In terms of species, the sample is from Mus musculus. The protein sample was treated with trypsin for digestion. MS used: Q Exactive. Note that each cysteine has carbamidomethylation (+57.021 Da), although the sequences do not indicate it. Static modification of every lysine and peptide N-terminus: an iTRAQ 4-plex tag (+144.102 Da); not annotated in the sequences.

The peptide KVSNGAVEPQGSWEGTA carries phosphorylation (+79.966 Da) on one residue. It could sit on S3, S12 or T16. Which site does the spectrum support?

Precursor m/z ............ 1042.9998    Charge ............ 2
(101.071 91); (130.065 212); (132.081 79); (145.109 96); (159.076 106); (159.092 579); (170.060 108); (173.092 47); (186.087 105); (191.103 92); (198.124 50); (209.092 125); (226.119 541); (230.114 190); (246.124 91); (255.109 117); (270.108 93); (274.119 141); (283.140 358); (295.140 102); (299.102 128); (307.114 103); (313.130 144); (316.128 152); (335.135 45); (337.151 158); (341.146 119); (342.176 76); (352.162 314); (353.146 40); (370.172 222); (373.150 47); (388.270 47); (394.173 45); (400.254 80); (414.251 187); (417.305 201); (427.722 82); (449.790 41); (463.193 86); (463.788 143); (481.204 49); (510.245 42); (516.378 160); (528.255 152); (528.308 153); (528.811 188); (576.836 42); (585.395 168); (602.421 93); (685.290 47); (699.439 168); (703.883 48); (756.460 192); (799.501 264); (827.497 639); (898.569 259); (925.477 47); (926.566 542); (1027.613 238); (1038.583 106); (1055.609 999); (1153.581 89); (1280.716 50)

When tested against b6 at 925.477 and b8 at 1153.581, the placement at S3 holds and the placement at S12 does not. Agreement with y2 at 191.103, b6 at 925.477 and b8 at 1153.581 is found for S3 but not for T16. Answer: S3 (KVS(ph)NGAVEPQGSWEGTA).

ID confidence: 99%
Peak identities:
- immonium Q, 101.071
- intact tag, 145.109
- GT internal, 159.076
- immonium W, 159.092
- y2-18, 173.092
- QG internal, 186.087
- y2, 191.103
- PQ-28 internal, 198.124
- PQ internal, 226.119
- y3-18, 230.114
- SW-28 internal, 246.124
- SW internal, 274.119
- PQG internal, 283.140
- WE internal, 316.128
- NGAV internal, 342.176
- PQGS internal, 370.172
- WEG internal, 373.150
- b1, 417.305
- b2, 516.378
- b8-98^2+, 528.308
- b8-98^2+ isotope, 528.811
- b9-98^2+, 576.836
- b3-98, 585.395
- PQGSWE internal, 685.290
- b4-98, 699.439
- b5-98, 756.460
- b6-98, 827.497
- b6, 925.477
- b7-98, 926.566
- b8-98, 1055.609
- b8, 1153.581
- b10-98, 1280.716